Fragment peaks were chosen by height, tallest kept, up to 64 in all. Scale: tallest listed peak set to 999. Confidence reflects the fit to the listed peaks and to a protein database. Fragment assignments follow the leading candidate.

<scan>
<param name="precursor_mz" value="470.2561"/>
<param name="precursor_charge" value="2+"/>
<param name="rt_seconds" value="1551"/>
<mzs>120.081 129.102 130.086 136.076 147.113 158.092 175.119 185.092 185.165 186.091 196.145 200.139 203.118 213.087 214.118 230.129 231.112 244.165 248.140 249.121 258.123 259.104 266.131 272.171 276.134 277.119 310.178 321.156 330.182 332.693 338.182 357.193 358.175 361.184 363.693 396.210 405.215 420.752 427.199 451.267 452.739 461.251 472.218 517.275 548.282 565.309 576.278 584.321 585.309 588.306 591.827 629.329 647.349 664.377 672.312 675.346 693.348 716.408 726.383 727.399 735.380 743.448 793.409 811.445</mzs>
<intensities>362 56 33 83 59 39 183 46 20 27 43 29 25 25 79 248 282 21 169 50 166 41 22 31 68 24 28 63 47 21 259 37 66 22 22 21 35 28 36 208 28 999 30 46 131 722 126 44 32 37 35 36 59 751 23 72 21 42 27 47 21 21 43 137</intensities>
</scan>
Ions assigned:
m/z 175.119: y1 +R
m/z 338.182: y2 +Y
m/z 451.267: y3 +I
m/z 565.309: y4 +N
m/z 664.377: y5 +V
m/z 332.693: y5^2
m/z 811.445: y6 +F
m/z 276.134: b2 +QF
m/z 158.092: y1-17
m/z 321.156: y2-17
m/z 548.282: y4-17
m/z 647.349: y5-17
m/z 258.123: b2-18
m/z 357.193: b3-18
m/z 358.175: b3-17
m/z 472.218: b4-17
m/z 584.321: b5-18
m/z 585.309: b5-17
m/z 248.140: a2
m/z 461.251: p-18^2
m/z 214.118: int(VN)
m/z 361.184: int(FVN)
m/z 120.081: immonium F
m/z 136.076: immonium Y
Sequence: QFVNIYR
Assignment confidence: 95%
Also possible: none in contention
Precursor mass error: +0.3 ppm | Matched intensity: 71% | Backbone bonds with an ion: 6 of 6 | Order taken from the database: none

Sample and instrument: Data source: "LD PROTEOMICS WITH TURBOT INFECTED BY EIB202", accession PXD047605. Sample source (organism): Scophthalmus maximus. The sample: material: liver lipid droplets; time: 48 hours post-injection; treatment: PBS injection (control). The proteins were cleaved with trypsin. Note that the data were acquired on Q Exactive HF with HCD fragmentation.